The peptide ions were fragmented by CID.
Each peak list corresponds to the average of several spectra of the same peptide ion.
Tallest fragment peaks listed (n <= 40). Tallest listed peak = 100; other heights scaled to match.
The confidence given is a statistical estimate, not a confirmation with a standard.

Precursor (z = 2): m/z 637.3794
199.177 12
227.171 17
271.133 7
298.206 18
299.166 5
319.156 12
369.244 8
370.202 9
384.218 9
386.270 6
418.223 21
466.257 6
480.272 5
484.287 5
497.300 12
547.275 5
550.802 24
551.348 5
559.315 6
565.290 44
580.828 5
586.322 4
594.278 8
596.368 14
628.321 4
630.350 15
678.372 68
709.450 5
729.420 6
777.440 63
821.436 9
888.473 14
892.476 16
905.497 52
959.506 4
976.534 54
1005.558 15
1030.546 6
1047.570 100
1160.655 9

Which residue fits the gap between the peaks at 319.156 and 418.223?
For a gap of 99.067, the match is valine (V), with residue mass 99.068.

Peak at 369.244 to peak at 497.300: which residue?
That is a gap of 128.056, so it matches glutamine (Q) (residue mass 128.059).

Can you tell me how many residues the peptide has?
Length: 12 residues.

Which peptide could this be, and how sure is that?
LLAAQVLFVDGK
Confidence: secure

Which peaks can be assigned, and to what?
ion	m/z
a2	199.177
b2	227.171
int AAQ	271.133
b3	298.206
int AQV	299.166
y3	319.156
b4	369.244
int AAQV	370.202
int LAAQ	384.218
y4	418.223
b5-NH3	480.272
b5	497.300
y5-H2O	547.275
y5	565.290
y11^2	580.828
b6	596.368
y6	678.372
b7	709.450
y7	777.440
y8-NH3	888.473
y8	905.497
y9-NH3	959.506
y9	976.534
y10-NH3	1030.546
y10	1047.570
y11	1160.655

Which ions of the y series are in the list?
y3, y4, y5, y6, y7, y8, y9, y10 and y11.